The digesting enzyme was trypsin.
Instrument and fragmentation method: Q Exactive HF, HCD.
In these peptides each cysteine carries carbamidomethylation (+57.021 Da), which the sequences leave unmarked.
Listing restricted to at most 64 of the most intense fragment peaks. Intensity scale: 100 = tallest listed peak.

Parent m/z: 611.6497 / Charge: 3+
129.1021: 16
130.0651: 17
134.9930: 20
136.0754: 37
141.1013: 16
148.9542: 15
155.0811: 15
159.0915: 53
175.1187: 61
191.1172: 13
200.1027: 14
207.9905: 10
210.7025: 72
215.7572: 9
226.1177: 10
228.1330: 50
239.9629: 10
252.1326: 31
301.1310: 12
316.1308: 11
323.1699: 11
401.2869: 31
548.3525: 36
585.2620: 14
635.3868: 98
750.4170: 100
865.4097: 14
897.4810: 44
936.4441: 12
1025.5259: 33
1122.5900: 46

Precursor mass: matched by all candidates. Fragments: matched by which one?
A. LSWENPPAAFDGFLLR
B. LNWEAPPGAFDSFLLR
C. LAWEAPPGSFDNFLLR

Choice B, LNWEAPPGAFDSFLLR. Matched b and y ions per candidate: 3 for A, 11 for B and 3 for C.

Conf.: very high, 99%
Ions assigned: 155.0811 int. PG, 159.0915 immonium W, 175.1187 y1, 226.1177 int. PGA, 228.1330 b2, 252.1326 int. PPG, 301.1310 int. NW, 316.1308 int. WE, 323.1699 int. APPG, 401.2869 y3, 548.3525 y4, 585.2620 int. PPGAFD, 635.3868 y5, 750.4170 y6, 865.4097 b8, 897.4810 y7, 936.4441 b9, 1025.5259 y9, 1122.5900 y10